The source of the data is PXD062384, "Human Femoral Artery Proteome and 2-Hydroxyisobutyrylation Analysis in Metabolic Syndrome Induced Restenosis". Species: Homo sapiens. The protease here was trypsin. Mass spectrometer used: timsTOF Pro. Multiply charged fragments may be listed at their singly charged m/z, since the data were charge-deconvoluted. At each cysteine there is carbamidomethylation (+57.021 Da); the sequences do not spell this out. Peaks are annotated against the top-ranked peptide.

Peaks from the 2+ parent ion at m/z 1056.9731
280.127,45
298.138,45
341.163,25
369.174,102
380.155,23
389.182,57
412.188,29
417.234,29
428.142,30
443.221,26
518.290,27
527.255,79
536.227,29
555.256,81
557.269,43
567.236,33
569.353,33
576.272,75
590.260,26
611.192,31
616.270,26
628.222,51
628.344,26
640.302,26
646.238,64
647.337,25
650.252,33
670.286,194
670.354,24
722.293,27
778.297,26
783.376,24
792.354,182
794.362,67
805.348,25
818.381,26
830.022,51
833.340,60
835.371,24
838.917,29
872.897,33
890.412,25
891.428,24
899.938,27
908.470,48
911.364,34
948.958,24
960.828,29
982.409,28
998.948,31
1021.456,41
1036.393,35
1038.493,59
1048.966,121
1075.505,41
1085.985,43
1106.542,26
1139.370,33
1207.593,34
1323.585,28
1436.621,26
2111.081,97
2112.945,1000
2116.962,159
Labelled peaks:
280.127	b3-18
298.138	b3
369.174	b4
555.256	b5
670.286	b6
792.354	y6
805.348	a7
833.340	b7
872.897	y14(2+)
891.428	y7
1021.456	y17(2+)
1038.493	y8
1436.621	b13
2112.945	prec
Suggested sequence: APEAWDYGQGFVN[Deamidated]EEMIR
Confidence: 90%
Protein match: NADH-cytochrome b5 reductase 3 (CYB5R3, P00387)
Position in protein: 242-259
Taxon: Homo sapiens
Precursor neutral mass: 2111.932 Da
Stretches of unproven order: P2-E3, G8-G10, E14-R18